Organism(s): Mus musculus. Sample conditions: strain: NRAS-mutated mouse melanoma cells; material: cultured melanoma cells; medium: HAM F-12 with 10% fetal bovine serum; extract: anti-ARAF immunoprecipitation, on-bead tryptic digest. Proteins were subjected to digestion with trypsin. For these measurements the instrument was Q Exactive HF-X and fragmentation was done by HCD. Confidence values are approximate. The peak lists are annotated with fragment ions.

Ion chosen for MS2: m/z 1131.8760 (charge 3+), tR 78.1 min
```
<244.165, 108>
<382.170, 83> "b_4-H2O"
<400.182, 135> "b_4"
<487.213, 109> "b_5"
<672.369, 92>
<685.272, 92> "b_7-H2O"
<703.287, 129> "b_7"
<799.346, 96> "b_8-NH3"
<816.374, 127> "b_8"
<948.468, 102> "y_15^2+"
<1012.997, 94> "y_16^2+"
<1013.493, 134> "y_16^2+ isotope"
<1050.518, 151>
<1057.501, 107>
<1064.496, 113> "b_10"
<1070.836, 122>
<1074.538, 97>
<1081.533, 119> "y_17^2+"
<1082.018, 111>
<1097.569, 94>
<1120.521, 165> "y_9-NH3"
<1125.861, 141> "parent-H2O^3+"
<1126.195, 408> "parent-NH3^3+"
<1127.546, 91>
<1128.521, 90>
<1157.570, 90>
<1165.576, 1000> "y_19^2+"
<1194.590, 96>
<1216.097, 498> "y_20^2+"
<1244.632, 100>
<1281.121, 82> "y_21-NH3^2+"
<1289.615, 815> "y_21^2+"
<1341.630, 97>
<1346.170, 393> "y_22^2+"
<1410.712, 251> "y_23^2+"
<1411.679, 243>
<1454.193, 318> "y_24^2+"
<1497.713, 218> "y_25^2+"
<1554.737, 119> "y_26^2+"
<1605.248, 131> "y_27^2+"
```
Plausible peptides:
* SPTNSSEIFTPAHEENVRFIYEAWQGVER 0.90
Precursor mass error: -0.0 ppm | Bond coverage: 12 of 28 | Neutral mass: 3392.606 Da